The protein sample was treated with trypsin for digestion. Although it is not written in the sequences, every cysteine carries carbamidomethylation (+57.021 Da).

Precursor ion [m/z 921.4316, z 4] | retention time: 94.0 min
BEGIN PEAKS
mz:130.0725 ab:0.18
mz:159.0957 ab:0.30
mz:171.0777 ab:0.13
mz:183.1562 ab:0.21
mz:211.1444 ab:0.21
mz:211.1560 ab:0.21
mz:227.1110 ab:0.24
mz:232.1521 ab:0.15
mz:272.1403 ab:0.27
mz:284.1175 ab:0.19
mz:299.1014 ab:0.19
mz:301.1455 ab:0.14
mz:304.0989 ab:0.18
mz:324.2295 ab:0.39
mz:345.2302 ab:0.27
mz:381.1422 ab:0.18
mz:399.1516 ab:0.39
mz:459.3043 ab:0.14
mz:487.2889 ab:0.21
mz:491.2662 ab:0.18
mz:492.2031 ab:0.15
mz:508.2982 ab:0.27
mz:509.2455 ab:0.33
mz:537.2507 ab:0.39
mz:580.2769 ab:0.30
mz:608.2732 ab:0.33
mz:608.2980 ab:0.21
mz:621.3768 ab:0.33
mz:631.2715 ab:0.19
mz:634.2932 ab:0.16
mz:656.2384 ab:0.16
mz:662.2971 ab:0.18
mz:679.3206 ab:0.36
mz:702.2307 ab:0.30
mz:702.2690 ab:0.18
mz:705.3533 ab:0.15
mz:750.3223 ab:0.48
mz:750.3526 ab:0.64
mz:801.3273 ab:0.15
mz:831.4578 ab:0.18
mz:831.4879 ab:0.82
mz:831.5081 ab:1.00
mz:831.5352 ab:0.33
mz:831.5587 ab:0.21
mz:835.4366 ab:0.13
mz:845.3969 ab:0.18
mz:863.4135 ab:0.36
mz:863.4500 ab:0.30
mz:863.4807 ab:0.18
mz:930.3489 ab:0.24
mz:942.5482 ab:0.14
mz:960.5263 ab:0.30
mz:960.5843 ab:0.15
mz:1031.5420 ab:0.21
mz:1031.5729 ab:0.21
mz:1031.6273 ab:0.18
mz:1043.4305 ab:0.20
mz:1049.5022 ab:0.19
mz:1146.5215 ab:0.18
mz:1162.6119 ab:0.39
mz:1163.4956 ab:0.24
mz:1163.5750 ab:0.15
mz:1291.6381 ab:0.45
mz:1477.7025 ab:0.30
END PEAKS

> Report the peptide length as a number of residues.
A total of 33 residues.

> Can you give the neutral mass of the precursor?
M = (m/z − 1.00728) × 4 = 3681.697 Da.

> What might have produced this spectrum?
- DGLNHAAAIWNPEGDMGDVEIWEMAEPLLYLGR: 0.99

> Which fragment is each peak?
345.2302 = y3+; 508.2982 = y4+; 621.3768 = y5+; 831.5081 = y7+; 960.5263 = y8+; 1031.5729 = y9+; 1162.6119 = y10+; 1291.6381 = y11+; 1477.7025 = y12+; 537.2507 = b5+; 608.2732 = b6+; 679.3206 = b7+; 750.3526 = b8+; 863.4500 = b9+; 1049.5022 = b10+; 1163.5750 = b11+; 491.2662 = y4-NH3+; 942.5482 = y8-H2O+; 662.2971 = b7-NH3+; 845.3969 = b9-H2O+; 1031.5420 = b10-H2O+; 1146.5215 = b11-NH3+; 509.2455 = a5+; 580.2769 = a6+; 835.4366 = a9+; 211.1444 = int PL; 304.0989 = int GDM; 324.2295 = int PLL; 399.1516 = int PEGD; 487.2889 = int PLLY